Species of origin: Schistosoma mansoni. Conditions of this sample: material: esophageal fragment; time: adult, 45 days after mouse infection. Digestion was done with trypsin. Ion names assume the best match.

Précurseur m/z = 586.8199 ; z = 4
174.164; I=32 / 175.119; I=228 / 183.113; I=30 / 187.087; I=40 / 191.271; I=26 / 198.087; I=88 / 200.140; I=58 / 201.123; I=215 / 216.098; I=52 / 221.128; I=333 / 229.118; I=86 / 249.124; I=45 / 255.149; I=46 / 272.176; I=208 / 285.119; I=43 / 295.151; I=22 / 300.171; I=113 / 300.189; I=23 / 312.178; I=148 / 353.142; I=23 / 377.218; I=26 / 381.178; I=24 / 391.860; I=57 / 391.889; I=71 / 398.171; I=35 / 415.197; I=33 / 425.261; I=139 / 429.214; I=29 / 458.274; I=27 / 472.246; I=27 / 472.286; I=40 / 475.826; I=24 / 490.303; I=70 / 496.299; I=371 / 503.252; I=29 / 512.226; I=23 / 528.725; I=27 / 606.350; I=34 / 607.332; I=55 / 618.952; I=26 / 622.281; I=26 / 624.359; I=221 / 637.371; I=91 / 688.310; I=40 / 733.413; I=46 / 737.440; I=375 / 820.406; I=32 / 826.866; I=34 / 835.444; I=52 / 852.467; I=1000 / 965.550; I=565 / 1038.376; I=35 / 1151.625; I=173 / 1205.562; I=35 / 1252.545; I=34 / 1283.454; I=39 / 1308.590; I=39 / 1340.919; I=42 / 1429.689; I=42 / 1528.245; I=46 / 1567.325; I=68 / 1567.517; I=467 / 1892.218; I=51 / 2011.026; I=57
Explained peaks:
m/z 175.119: y1
m/z 312.178: y2
m/z 425.261: y3
m/z 496.299: y4
m/z 624.359: y5
m/z 737.440: y6
m/z 965.550: y8
m/z 1151.625: y9
m/z 249.124: b2
m/z 377.218: b3
m/z 490.303: b4
m/z 637.371: b5
m/z 852.467: b7
m/z 295.151: y2-NH3
m/z 607.332: y5-NH3
m/z 472.286: b4-H2O
m/z 835.444: b7-NH3
m/z 221.128: a2
m/z 198.087: internal NT-H2O
m/z 201.123: internal ID-CO
m/z 216.098: internal NT
m/z 229.118: internal ID
m/z 272.176: internal LW-CO
m/z 300.171: internal LW
m/z 415.197: internal WID
Match: TFKIFNTNNLWIDLQALHR (confident)
Chemical formula: C109H166N30O28; Error: +0.7 ppm; Share of listed intensity explained: 72%; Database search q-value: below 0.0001; Taxon: Schistosoma mansoni; Precursor neutral mass: 2343.250 Da; Order taken from the database: T1-F2, N6-T7, N8-L10, I12-D13